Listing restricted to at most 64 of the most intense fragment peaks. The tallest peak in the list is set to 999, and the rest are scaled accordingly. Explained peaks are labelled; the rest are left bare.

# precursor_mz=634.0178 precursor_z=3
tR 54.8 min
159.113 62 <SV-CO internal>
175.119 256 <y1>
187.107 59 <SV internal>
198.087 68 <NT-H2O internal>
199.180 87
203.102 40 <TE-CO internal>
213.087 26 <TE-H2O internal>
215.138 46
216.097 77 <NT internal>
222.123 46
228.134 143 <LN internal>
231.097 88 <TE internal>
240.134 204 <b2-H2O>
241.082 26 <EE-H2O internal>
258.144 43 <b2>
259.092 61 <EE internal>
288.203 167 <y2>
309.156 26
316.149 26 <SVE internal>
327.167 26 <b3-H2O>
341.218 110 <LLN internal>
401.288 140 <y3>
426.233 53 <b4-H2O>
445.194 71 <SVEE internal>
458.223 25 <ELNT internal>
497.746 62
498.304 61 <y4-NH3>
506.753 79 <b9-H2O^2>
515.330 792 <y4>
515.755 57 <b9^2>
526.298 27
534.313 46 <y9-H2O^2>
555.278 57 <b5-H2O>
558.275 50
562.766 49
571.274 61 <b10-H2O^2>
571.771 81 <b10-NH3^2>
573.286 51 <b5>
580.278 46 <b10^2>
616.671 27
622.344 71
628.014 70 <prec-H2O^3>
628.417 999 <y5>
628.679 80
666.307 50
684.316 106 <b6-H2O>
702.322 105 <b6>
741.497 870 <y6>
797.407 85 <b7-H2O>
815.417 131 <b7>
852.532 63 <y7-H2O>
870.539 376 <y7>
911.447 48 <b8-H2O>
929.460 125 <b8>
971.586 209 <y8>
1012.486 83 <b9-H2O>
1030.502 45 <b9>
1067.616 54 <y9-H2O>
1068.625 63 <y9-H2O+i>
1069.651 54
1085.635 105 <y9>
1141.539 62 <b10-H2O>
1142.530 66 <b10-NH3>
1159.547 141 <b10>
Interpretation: EKSVEELNTELLNLLR
P(correct): 0.99
Chemical formula: C82H142N22O29
Precursor mass error: +0.1 ppm
Bond coverage: 12 of 15
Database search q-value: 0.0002
Order not shown by the fragments: E1-K2, S3-E5

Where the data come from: Conditions of this sample: method: data-dependent acquisition. Proteins were digested with trypsin. Peptide fragmentation: HCD.